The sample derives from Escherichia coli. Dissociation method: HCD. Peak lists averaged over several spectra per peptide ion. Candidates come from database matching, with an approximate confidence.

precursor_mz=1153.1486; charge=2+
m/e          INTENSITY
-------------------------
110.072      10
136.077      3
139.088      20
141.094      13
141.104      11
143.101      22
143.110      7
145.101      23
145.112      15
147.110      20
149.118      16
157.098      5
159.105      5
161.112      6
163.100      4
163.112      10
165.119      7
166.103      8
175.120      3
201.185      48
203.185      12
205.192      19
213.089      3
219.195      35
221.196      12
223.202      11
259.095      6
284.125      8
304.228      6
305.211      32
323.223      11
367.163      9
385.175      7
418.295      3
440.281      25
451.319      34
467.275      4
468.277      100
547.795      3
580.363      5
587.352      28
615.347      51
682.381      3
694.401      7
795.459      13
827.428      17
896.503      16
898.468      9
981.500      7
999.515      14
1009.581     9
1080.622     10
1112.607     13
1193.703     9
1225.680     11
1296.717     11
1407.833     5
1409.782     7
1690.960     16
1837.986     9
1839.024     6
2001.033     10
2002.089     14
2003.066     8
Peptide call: (itraq8)-YFPDATILALTTNEK(itraq8)
How sure: firm, 99%
Could also be: none in contention
Modified residues: an iTRAQ 8-plex tag on the N-terminus and an iTRAQ 8-plex tag on K15
Elemental formula: C92[13C]14H169N23[15N]2O31
Theoretical neutral mass: 2304.2827 Da
Protein: Pyruvate kinase I (pykF, P0AD61)
Position in protein: 390-404
Organism: Escherichia coli
Peak identities: [(468.277, "b1+"), (615.347, "b2+"), (451.319, "y1+"), (305.211, "cleaved tag"), (587.352, "a2+"), (440.281, "a1+"), (827.428, "b4+"), (896.503, "y5+"), (1690.960, "y13+"), (999.515, "b6+"), (1112.607, "b7+"), (795.459, "y4+"), (1225.680, "b8+"), (1296.717, "b9+"), (1080.622, "y7+"), (1193.703, "y8+"), (898.468, "b5+"), (1009.581, "y6+"), (284.125, "int. PDA"), (694.401, "y3+"), (1409.782, "b10+"), (385.175, "int. PDAT"), (981.500, "b6-H2O+"), (1407.833, "y10+"), (580.363, "y2+"), (136.077, "imm Y"), (213.089, "int. PD")]